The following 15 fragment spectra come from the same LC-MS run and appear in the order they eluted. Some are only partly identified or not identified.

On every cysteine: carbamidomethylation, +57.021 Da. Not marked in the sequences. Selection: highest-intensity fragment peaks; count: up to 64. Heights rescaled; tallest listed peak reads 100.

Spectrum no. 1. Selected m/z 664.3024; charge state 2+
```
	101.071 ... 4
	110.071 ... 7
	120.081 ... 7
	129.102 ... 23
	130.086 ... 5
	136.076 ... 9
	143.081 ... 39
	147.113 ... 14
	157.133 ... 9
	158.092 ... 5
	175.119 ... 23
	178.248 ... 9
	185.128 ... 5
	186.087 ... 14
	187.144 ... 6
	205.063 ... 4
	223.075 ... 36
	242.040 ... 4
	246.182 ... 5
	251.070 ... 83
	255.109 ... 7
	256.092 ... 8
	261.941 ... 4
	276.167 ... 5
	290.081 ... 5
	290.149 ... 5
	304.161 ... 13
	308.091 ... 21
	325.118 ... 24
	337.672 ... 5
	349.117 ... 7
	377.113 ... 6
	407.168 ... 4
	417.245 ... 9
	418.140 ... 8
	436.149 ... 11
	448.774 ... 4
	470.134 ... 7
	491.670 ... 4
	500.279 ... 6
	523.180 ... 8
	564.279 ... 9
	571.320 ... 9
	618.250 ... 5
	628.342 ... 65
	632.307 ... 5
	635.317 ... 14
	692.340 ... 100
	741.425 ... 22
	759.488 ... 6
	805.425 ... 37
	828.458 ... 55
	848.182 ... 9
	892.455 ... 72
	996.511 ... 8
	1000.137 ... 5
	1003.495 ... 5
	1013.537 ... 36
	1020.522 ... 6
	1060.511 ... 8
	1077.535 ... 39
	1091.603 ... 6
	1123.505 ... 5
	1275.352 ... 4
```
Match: SM[+31.9898]GQSLGAM[+15.9949]LER 90%
Peak labels: 101.071 is imm. Q | 158.092 is y1-NH3+ | 175.119 is y1+ | 186.087 is GQ internal | 223.075 is a2+ | 251.070 is b2+ | 290.081 is b3-H2O+ | 304.161 is y2+ | 308.091 is b3+ | 337.672 is y6-H2O++ | 349.117 is M[+31.9898]GQ internal | 417.245 is y3+ | 418.140 is b4-H2O+ | 436.149 is b4+ | 500.279 is y4-CH4SO+ | 523.180 is b5+ | 564.279 is y4+ | 571.320 is y5-CH4SO+ | 618.250 is b6-H2O+ | 628.342 is y6-CH4SO+ | 632.307 is p-CH4SO++ | 635.317 is y5+ | 692.340 is y6+ | 741.425 is y7-CH4SO+ | 805.425 is y7+ | 828.458 is y8-CH4SO+ | 892.455 is y8+ | 1003.495 is y9-NH3+ | 1013.537 is y10-CH4SO+ | 1020.522 is y9+ | 1060.511 is y10-NH3+ | 1077.535 is y10+

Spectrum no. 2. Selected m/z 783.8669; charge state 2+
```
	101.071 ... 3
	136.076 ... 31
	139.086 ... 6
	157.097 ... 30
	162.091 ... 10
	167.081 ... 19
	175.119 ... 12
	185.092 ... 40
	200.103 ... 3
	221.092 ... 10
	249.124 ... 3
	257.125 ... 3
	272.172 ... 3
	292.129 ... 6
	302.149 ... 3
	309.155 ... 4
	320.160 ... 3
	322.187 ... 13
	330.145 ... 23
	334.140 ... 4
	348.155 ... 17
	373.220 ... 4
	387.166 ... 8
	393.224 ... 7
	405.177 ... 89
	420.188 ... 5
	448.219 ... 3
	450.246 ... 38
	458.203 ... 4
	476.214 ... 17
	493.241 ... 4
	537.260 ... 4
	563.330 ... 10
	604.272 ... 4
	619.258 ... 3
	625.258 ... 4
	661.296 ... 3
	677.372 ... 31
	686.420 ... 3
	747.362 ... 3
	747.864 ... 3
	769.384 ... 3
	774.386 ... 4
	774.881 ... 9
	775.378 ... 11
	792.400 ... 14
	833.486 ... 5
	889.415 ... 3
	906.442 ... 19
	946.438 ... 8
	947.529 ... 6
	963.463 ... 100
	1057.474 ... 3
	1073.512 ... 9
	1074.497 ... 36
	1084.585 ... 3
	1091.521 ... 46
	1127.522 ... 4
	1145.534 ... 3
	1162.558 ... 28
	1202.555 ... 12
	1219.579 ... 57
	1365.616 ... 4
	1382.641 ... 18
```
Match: [+26.0157]-ASYGAQGNDNIGAFR 85%
Peak labels: 101.071 is imm. Q | 136.076 is imm. Y | 157.097 is a2+ | 167.081 is b2-H2O+ | 175.119 is y1+ | 185.092 is b2+ | 200.103 is AQ internal | 221.092 is YG internal | 257.125 is GAQ internal | 292.129 is YGA internal | 320.160 is a3+ | 322.187 is y2+ | 330.145 is b3-H2O+ | 348.155 is b3+ | 387.166 is b4-H2O+ | 393.224 is y3+ | 405.177 is b4+ | 420.188 is YGAQ internal | 448.219 is a5+ | 450.246 is y4+ | 458.203 is b5-H2O+ | 476.214 is b5+ | 537.260 is y10-H2O++ | 563.330 is y5+ | 604.272 is b6+ | 661.296 is b7+ | 677.372 is y6+ | 774.386 is y7-H2O+ | 775.378 is y7-NH3+ | 792.400 is y7+ | 889.415 is y8-NH3+ | 906.442 is y8+ | 946.438 is y9-NH3+ | 963.463 is y9+ | 1073.512 is y10-H2O+ | 1074.497 is y10-NH3+ | 1091.521 is y10+ | 1145.534 is y11-NH3+ | 1162.558 is y11+ | 1202.555 is y12-NH3+ | 1219.579 is y12+ | 1365.616 is y13-NH3+ | 1382.641 is y13+

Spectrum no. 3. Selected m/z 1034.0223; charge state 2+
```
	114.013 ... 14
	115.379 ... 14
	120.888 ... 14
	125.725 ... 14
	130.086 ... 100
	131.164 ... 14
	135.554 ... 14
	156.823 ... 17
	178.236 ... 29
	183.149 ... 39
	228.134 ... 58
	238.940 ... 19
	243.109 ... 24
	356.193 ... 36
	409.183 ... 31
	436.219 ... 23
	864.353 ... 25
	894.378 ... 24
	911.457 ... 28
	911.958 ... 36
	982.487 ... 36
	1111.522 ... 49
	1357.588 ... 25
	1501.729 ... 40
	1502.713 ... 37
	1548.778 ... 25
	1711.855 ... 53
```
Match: INQPIYQVEYQEGGLTSK 90%
Peak labels: 130.086 is y1-NH3+ | 228.134 is b2+ | 243.109 is NQ internal | 356.193 is b3+ | 436.219 is b4-NH3+ | 911.457 is y16-H2O++ | 911.958 is y16-NH3++ | 982.487 is y9+ | 1111.522 is y10+ | 1501.729 is y13+ | 1711.855 is y15+

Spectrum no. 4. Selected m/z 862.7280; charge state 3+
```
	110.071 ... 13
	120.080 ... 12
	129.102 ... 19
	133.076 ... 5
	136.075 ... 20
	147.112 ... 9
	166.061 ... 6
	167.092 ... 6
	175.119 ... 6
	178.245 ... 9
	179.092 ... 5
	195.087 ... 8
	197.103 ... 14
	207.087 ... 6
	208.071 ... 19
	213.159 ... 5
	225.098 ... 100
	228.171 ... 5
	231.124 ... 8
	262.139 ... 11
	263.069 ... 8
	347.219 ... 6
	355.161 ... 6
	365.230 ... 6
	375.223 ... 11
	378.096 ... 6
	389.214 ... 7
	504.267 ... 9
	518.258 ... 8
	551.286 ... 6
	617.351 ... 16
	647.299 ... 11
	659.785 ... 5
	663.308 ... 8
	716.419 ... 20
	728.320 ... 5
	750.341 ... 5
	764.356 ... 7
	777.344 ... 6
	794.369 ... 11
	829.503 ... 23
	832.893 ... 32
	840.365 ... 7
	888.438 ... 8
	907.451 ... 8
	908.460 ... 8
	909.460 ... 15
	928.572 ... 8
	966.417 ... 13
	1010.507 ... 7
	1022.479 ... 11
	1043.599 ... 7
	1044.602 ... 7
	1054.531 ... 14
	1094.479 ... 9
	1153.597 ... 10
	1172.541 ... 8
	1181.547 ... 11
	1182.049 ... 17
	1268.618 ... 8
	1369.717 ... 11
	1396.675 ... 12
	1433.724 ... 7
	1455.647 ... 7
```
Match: SHPLDAEHTSN[+0.9840]GAFVDLFEENQK 95%
Peak labels: 110.071 is imm. H | 120.080 is imm. F | 129.102 is y1-H2O+ | 147.112 is y1+ | 197.103 is a2+ | 207.087 is b2-H2O+ | 225.098 is b2+ | 389.214 is y3+ | 518.258 is y4+ | 647.299 is y5+ | 659.785 is b13++ | 663.308 is PLDAEH internal | 750.341 is b7+ | 777.344 is y6-NH3+ | 794.369 is y6+ | 840.365 is b16++ | 907.451 is y7+ | 908.460 is y7+ iso1 | 1022.479 is y8+ | 1172.541 is y21-H2O++ | 1181.547 is y21++ | 1182.049 is y21++ iso1 | 1268.618 is y10+ | 1396.675 is y12+

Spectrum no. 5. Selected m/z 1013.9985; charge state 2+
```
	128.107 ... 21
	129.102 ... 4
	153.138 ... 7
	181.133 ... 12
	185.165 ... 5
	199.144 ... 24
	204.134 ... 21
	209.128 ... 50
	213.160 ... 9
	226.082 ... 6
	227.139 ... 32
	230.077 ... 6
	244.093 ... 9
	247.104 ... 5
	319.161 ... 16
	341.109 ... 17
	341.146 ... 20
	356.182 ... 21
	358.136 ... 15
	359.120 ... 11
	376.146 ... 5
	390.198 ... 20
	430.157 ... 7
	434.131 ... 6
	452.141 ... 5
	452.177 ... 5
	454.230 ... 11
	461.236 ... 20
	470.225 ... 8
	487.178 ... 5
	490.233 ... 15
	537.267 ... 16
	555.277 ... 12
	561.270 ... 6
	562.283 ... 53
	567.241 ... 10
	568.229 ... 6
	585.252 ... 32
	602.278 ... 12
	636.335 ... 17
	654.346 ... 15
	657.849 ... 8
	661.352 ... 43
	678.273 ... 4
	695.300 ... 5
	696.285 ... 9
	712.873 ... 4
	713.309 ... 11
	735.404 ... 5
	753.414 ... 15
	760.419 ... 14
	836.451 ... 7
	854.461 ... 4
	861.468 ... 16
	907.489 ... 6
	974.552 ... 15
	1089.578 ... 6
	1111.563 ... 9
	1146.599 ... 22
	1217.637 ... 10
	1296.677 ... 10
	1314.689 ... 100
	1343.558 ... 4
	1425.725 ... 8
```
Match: [+42.0106]-LAENDQPAGDLTVVTAADGK 50%
Peak labels: 128.107 is a1+ | 129.102 is y1-H2O+ | 199.144 is a2+ | 204.134 is y2+ | 209.128 is b2-H2O+ | 226.082 is EN-H2O internal | 227.139 is b2+ | 230.077 is ND internal | 244.093 is EN internal | 319.161 is y3+ | 341.109 is END-H2O internal | 341.146 is DQP internal | 356.182 is b3+ | 358.136 is NDQ internal | 359.120 is END internal | 390.198 is y4+ | 430.157 is AEND internal | 454.230 is PAGDL internal | 461.236 is y5+ | 470.225 is b4+ | 487.178 is ENDQ internal | 555.277 is PAGDLT internal | 562.283 is y6+ | 567.241 is b5-H2O+ | 568.229 is b5-NH3+ | 585.252 is b5+ | 657.849 is y14++ | 661.352 is y7+ | 695.300 is b6-H2O+ | 696.285 is b6-NH3+ | 712.873 is y15-H2O++ | 713.309 is b6+ | 760.419 is y8+ | 861.468 is y9+ | 974.552 is y10+ | 1089.578 is y11+ | 1146.599 is y12+ | 1217.637 is y13+ | 1296.677 is y14-H2O+ | 1314.689 is y14+ | 1425.725 is y15-NH3+

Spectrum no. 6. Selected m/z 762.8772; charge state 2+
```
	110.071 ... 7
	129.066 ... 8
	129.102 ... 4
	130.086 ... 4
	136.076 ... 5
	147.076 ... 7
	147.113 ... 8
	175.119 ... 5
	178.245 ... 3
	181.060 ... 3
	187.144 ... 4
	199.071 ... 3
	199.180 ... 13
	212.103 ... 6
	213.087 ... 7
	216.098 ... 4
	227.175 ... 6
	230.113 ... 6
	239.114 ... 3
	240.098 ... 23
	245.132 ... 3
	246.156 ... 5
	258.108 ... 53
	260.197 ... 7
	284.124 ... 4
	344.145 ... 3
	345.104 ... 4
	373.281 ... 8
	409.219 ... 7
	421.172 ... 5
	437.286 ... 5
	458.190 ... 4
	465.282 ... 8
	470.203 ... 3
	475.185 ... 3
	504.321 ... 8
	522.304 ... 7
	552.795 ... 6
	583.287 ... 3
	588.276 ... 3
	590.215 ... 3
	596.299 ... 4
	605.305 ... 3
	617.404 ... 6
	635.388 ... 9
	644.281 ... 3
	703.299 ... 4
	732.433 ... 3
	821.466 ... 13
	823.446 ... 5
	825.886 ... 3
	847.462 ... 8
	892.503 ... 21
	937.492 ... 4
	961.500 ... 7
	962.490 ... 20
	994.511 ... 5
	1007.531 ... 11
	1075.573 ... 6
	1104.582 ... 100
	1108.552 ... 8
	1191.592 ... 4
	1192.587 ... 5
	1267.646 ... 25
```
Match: [+42.0106]-SQYPDAWLLYAR 85%
Peak labels: 136.076 is imm. Y | 175.119 is y1+ | 199.180 is LL-CO internal | 213.087 is PD internal | 227.175 is LL internal | 230.113 is a2+ | 240.098 is b2-H2O+ | 246.156 is y2+ | 258.108 is b2+ | 284.124 is PDA internal | 409.219 is y3+ | 421.172 is b3+ | 470.203 is PDAW internal | 522.304 is y4+ | 552.795 is y9++ | 583.287 is PDAWL internal | 635.388 is y5+ | 821.466 is y6+ | 892.503 is y7+ | 1007.531 is y8+ | 1104.582 is y9+ | 1267.646 is y10+

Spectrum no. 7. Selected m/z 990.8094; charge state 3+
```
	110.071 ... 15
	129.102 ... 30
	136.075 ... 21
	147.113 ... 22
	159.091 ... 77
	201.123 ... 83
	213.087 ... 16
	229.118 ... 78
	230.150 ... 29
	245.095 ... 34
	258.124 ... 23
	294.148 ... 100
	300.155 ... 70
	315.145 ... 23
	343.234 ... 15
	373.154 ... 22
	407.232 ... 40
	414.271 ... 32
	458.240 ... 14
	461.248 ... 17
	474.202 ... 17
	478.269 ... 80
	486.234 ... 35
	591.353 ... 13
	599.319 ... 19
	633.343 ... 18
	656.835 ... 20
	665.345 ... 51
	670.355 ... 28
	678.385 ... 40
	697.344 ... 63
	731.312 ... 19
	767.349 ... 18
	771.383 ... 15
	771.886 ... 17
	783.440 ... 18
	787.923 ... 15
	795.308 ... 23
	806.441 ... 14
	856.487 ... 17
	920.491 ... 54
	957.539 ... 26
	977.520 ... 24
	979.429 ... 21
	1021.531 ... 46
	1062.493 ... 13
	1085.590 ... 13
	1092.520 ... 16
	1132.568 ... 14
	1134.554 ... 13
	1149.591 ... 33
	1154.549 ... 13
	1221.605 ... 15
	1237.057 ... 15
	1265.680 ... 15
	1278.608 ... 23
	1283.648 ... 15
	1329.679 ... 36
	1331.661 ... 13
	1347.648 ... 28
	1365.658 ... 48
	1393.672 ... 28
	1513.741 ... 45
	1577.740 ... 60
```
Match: DLAWIALHGPMGSPDPM[+31.9898]QTNQSIAIM[+15.9949]K 60%; DLAWIALHGPM[+31.9898]GSPDPMQTNQSIAIM[+15.9949]K 25%
The peaks do not settle the modification site.
Peak labels (best match): 110.071 is imm. H | 129.102 is y1-H2O+ | 147.113 is y1+ | 159.091 is imm. W | 201.123 is a2+ | 213.087 is PD internal | 229.118 is b2+ | 230.150 is y2-CH4SO+ | 258.124 is AW internal | 294.148 is y2+ | 300.155 is b3+ | 343.234 is y3-CH4SO+ | 373.154 is PMGS internal | 407.232 is y3+ | 414.271 is y4-CH4SO+ | 458.240 is a4+ | 478.269 is y4+ | 486.234 is b4+ | 591.353 is y5+ | 599.319 is b5+ | 670.355 is b6+ | 678.385 is y6+ | 783.440 is b7+ | 806.441 is y7+ | 856.487 is y8-CH4SO+ | 920.491 is b8+ | 957.539 is y9-CH4SO+ | 977.520 is b9+ | 1021.531 is y9+ | 1085.590 is y10-CH4SO+ | 1132.568 is y10-NH3+ | 1149.591 is y10+ | 1331.661 is b13-H2O+

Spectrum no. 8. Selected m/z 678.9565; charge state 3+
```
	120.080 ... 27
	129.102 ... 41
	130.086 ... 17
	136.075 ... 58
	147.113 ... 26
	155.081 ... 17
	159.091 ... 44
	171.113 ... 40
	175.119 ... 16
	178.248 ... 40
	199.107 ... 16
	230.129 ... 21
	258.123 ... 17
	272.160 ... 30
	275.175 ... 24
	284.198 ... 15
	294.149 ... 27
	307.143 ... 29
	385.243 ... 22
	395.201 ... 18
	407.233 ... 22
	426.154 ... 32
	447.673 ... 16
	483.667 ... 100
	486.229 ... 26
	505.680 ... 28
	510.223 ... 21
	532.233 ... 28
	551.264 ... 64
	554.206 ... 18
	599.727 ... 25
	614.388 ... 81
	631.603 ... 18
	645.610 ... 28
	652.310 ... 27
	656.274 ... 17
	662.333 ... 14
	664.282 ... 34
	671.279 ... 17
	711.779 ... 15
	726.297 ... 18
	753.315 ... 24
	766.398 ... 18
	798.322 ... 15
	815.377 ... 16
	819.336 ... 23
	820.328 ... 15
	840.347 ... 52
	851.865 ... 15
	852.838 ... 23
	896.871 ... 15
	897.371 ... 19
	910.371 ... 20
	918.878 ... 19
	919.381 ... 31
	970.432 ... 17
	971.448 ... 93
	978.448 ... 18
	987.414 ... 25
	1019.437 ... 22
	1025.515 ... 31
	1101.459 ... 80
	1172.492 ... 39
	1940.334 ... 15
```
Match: TPAQWGTDDPYLTPFCK + a calcium ion in place of two protons (+37.947 Da) (site open) 90%
Peak labels: 120.080 is imm. F | 129.102 is y1-H2O+ | 130.086 is y1-NH3+ | 136.075 is imm. Y | 147.113 is y1+ | 159.091 is imm. W | 171.113 is a2+ | 199.107 is b2+ | 307.143 is y2+ | 551.264 is y4+ | 652.310 is y5+ | 726.297 is y12++ | 819.336 is y13++ | 910.371 is y15-NH3++ | 918.878 is y15++ | 919.381 is y15++ iso1 | 1025.515 is y8+

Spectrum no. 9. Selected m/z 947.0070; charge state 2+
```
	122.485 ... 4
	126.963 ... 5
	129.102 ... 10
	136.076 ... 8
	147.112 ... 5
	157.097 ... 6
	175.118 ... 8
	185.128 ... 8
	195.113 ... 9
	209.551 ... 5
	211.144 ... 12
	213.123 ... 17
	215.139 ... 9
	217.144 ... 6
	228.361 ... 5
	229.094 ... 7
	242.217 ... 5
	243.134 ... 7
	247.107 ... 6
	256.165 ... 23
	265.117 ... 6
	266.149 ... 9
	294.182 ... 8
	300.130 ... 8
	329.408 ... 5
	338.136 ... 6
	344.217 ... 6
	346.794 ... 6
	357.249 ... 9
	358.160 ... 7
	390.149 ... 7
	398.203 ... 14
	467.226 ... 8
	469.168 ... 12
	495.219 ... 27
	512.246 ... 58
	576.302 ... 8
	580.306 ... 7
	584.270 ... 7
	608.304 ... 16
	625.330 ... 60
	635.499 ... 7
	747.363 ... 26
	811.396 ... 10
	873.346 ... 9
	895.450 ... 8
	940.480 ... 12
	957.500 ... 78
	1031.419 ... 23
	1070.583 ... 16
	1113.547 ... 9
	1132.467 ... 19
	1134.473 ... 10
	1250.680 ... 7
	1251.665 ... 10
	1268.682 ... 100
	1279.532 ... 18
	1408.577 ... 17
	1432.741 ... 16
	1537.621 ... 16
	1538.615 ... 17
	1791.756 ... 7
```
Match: [+26.0157]-VSANNLPTLPIGNSDNLK 80%
Peak labels: 129.102 is y1-H2O+ | 147.112 is y1+ | 185.128 is a2+ | 195.113 is b2-H2O+ | 211.144 is LP internal | 213.123 is b2+ | 215.139 is TL internal | 229.094 is NN internal | 256.165 is a3+ | 266.149 is b3-H2O+ | 300.130 is ANN internal | 398.203 is b4+ | 495.219 is b5-NH3+ | 512.246 is b5+ | 576.302 is y5+ | 584.270 is PIGNSD internal | 608.304 is b6-NH3+ | 625.330 is b6+ | 747.363 is y7+ | 940.480 is y9-NH3+ | 957.500 is y9+ | 1070.583 is y10+ | 1250.680 is y12-H2O+ | 1251.665 is y12-NH3+ | 1268.682 is y12+

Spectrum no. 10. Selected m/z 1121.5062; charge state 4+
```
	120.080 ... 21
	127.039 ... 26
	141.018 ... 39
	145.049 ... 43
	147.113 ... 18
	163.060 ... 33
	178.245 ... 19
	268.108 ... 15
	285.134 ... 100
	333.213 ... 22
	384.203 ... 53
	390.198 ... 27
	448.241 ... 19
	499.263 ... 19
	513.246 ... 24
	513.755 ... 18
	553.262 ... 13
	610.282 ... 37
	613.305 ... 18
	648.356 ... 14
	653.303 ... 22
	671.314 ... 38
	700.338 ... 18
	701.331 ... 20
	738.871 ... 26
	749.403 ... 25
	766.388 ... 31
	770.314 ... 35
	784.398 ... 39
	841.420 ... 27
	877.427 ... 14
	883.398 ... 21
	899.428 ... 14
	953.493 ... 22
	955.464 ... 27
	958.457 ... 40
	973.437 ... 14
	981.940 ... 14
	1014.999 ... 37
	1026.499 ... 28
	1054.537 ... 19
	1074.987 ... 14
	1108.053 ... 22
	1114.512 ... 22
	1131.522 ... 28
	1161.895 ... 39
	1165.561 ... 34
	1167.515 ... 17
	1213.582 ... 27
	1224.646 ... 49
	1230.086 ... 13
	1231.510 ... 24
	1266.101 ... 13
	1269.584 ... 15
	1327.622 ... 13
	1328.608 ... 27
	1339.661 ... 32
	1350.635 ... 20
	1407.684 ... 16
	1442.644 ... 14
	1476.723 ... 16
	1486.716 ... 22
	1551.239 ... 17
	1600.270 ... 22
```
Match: RVGAN[+0.9840]DSPTSQVDNDNKYWITQGQAMFNLSNM[+15.9949]LCGYNEK 80%
Peak labels: 120.080 is b2-NH3++ | 147.113 is y1+ | 390.198 is y3+ | 499.263 is b5+ | 553.262 is y4+ | 610.282 is y5+ | 770.314 is y6+ | 883.398 is y7+ | 899.428 is b9+ | 973.437 is b18-NH3++ | 981.940 is b18++ | 1074.987 is b19++ | 1114.512 is b11+ | 1131.522 is b20++ | 1167.515 is y10-CH4SO+ | 1213.582 is b12+ | 1231.510 is y10+ | 1328.608 is b13+ | 1442.644 is b14+

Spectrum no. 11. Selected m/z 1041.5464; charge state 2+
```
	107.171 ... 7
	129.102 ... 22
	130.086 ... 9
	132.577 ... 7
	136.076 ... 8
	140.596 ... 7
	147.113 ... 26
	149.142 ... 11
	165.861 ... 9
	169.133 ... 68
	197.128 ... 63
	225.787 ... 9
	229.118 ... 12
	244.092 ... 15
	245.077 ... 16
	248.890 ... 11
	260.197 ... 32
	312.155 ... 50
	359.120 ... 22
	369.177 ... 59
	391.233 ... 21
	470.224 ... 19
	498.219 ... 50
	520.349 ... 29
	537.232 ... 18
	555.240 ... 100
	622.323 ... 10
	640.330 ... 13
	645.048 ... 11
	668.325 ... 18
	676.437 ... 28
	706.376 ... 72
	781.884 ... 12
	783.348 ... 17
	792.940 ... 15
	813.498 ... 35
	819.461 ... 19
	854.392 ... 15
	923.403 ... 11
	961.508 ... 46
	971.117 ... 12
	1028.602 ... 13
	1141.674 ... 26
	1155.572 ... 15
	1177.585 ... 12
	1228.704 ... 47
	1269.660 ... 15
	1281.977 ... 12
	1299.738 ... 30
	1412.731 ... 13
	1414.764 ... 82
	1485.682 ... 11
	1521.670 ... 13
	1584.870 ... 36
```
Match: [+26.0157]-VADGEGIDASSLQHGVFIIK 90%
Peak labels: 129.102 is y1-H2O+ | 130.086 is y1-NH3+ | 147.113 is y1+ | 169.133 is a2+ | 197.128 is b2+ | 229.118 is ID internal | 244.092 is ADG internal | 260.197 is y2+ | 312.155 is b3+ | 359.120 is DGEG internal | 369.177 is b4+ | 470.224 is a5+ | 498.219 is b5+ | 520.349 is y4+ | 537.232 is b6-H2O+ | 555.240 is b6+ | 640.330 is a7+ | 668.325 is b7+ | 676.437 is y6+ | 783.348 is b8+ | 792.940 is y15++ | 813.498 is y7+ | 854.392 is b9+ | 923.403 is b10-H2O+ | 1141.674 is y10+ | 1228.704 is y11+ | 1299.738 is y12+ | 1414.764 is y13+ | 1584.870 is y15+

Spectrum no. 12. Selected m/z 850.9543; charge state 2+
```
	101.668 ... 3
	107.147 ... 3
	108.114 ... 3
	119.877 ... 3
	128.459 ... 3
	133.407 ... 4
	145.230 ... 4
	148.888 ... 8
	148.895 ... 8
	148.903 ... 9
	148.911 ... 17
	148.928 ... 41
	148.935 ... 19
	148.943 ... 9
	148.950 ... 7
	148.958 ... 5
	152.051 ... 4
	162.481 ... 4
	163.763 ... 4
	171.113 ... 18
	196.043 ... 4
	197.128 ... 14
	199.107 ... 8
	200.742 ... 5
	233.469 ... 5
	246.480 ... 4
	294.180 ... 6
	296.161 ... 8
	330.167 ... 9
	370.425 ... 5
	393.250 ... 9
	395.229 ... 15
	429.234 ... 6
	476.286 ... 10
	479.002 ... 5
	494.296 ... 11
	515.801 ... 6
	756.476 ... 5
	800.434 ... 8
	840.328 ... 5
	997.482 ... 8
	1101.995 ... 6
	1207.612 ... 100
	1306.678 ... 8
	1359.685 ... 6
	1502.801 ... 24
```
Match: TPPVVPIYTAMENLR 90%
Peak labels: 171.113 is a2+ | 197.128 is PV internal | 199.107 is b2+ | 294.180 is PPV internal | 296.161 is b3+ | 393.250 is PPVV internal | 395.229 is b4+ | 476.286 is b5-H2O+ | 494.296 is b5+ | 800.434 is y14++ | 997.482 is y8+ | 1207.612 is y10+ | 1306.678 is y11+ | 1502.801 is y13+

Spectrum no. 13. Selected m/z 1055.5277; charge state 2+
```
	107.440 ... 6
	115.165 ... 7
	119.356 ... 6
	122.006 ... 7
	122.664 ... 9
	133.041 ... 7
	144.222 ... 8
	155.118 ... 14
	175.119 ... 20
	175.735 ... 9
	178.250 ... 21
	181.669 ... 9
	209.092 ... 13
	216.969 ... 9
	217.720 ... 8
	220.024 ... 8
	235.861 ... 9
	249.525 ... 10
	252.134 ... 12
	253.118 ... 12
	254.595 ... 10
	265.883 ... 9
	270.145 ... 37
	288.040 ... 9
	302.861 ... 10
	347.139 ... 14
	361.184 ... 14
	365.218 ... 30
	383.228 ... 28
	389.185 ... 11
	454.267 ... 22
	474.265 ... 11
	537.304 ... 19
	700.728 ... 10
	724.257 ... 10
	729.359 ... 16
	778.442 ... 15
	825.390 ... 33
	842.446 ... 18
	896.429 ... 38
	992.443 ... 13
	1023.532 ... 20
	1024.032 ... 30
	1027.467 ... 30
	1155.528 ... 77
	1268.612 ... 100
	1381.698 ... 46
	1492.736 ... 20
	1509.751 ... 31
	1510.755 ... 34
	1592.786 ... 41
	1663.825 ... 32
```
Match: [+26.0157]-DKLAM[+15.9949]QIIQMAGMYLGER 80%
Peak labels: 175.119 is y1+ | 252.134 is b2-H2O+ | 253.118 is b2-NH3+ | 270.145 is b2+ | 347.139 is AM[+15.9949]Q internal | 361.184 is y3+ | 365.218 is b3-H2O+ | 383.228 is b3+ | 389.185 is M[+15.9949]QI internal | 454.267 is b4+ | 474.265 is y4+ | 537.304 is b5-CH4SO+ | 729.359 is b6+ | 778.442 is b7-CH4SO+ | 825.390 is y7+ | 842.446 is b7+ | 896.429 is y8+ | 1023.532 is p-CH4SO++ | 1024.032 is p-CH4SO++ iso1 | 1027.467 is y9+ | 1155.528 is y10+ | 1268.612 is y11+ | 1381.698 is y12+ | 1492.736 is y13-NH3+ | 1509.751 is y13+ | 1510.755 is y13+ iso1 | 1592.786 is y14-CH4SO+ | 1663.825 is y15-CH4SO+

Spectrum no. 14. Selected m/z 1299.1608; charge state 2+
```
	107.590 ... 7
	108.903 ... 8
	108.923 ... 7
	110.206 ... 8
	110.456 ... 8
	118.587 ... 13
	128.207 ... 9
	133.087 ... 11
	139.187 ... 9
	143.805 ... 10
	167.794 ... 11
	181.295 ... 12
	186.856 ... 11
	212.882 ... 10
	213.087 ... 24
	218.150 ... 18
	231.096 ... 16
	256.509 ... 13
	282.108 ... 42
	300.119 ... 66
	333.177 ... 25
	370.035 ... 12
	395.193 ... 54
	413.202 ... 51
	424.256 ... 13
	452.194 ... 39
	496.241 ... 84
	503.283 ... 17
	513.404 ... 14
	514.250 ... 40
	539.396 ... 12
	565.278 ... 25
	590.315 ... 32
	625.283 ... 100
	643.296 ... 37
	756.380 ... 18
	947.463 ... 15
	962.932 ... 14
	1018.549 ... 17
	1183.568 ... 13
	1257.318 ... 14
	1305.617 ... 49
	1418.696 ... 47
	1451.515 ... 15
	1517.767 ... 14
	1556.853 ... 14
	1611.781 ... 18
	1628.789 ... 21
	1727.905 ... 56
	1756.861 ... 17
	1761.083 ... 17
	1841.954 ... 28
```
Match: [+26.0157]-DASLTEINPLVITEQDELSAVDAK 90%
Peak labels: 213.087 is b2+ | 218.150 is y2+ | 231.096 is TE internal | 282.108 is b3-H2O+ | 300.119 is b3+ | 333.177 is y3+ | 395.193 is b4-H2O+ | 413.202 is b4+ | 424.256 is NPLV internal | 496.241 is b5-H2O+ | 503.283 is y5+ | 514.250 is b5+ | 590.315 is y6+ | 625.283 is b6-H2O+ | 643.296 is b6+ | 756.380 is b7+ | 947.463 is y9+ | 1305.617 is y12+ | 1418.696 is y13+ | 1517.767 is y14+ | 1727.905 is y16+ | 1841.954 is y17+

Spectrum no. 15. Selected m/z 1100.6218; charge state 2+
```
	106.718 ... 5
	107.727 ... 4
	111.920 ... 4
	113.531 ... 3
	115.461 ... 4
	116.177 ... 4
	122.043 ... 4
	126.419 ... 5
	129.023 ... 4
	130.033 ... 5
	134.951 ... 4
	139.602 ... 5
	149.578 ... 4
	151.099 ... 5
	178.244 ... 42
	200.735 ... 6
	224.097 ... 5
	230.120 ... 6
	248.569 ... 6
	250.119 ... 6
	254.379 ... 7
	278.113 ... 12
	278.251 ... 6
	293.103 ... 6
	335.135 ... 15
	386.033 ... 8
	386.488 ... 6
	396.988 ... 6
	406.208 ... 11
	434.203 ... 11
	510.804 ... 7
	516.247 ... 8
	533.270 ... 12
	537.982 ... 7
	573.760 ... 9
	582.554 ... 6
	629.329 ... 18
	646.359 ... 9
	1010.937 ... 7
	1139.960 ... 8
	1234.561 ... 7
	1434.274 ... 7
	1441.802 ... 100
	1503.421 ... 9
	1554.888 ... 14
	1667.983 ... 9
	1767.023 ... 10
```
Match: NYGVVLIPEGLIE[+14.0157]FIPSIGR 20%; NYGVVLIPE[+14.0157]GLIEFIPSIGR 15%
The peaks do not settle the modification site.
Peak labels (best match): 250.119 is a2+ | 278.113 is b2+ | 335.135 is b3+ | 406.208 is a4+ | 434.203 is b4+ | 516.247 is b5-NH3+ | 533.270 is b5+ | 629.329 is b6-NH3+ | 646.359 is b6+ | 1441.802 is y13+ | 1554.888 is y14+ | 1667.983 is y15+

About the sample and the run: The biological material was derived from Prevotella intermedia ATCC 25611 = DSM 20706. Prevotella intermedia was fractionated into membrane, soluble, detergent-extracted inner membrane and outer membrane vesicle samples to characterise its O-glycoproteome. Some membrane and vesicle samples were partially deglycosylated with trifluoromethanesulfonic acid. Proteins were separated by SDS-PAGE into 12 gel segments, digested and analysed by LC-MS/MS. Recorded for this sample: strain: ATCC 25611. Protein digestion was performed with trypsin. The experiment used Orbitrap Fusion Lumos as its mass spectrometer.